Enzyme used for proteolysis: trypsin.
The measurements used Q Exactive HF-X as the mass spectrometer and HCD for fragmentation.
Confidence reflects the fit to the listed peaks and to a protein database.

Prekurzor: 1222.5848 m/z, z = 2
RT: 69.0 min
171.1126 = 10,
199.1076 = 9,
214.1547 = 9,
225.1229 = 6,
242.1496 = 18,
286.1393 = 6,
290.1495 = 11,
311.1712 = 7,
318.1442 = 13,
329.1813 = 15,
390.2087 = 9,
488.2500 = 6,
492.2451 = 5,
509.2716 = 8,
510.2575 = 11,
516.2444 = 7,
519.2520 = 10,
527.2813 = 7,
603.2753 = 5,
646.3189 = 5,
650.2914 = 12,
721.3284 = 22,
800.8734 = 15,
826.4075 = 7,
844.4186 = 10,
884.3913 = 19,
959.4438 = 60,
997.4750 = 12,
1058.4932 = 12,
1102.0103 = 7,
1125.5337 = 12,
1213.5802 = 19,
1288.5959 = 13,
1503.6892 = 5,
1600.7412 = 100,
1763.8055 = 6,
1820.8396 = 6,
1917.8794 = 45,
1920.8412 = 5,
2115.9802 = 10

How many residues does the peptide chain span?
21 amino acid residues.

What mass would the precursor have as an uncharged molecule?
That works out to 2443.155 Da: (m/z − 1.00728) × 2.

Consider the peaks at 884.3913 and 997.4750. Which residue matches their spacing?
The separation is 113.0837, consistent with leucine or isoleucine (L/I) at residue mass 113.0841.

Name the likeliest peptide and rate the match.
QLSPTPGYPSQYQLYAMENTR (99%)

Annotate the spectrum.
390.21 is y3, 519.25 is y4, 650.29 is y5, 721.33 is y6, 884.39 is y7, 997.48 is y8, 1125.53 is y9, 1288.60 is y10, 1503.69 is y12, 1600.74 is y13, 800.87 is y13++, 1763.81 is y14, 1820.84 is y15, 1917.88 is y16, 959.44 is y16++, 2115.98 is y18, 1058.49 is y18++, 1102.01 is y19++, 242.15 is b2, 329.18 is b3, 527.28 is b5, 844.42 is b8, 225.12 is b2-NH3, 311.17 is b3-H2O, 509.27 is b5-H2O, 510.26 is b5-NH3, 826.41 is b8-H2O, 214.15 is a2, 1213.58 is precursor-H2O++, 171.11 is internal PT-CO, 199.11 is internal PT, 286.14 is internal SPT, 318.14 is internal PGY, 516.24 is internal PTPGY

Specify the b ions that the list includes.
b2, b3, b5 and b8.

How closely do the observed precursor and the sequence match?
m/z (calc) = 1222.5812; error = +3.0 ppm.

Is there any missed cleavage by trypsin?
Count: 0.

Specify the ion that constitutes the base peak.
The peak at m/z 1600.7412 is the ion y13, which here means the last 13 residues (PSQYQLYAMENTR), charge 1+.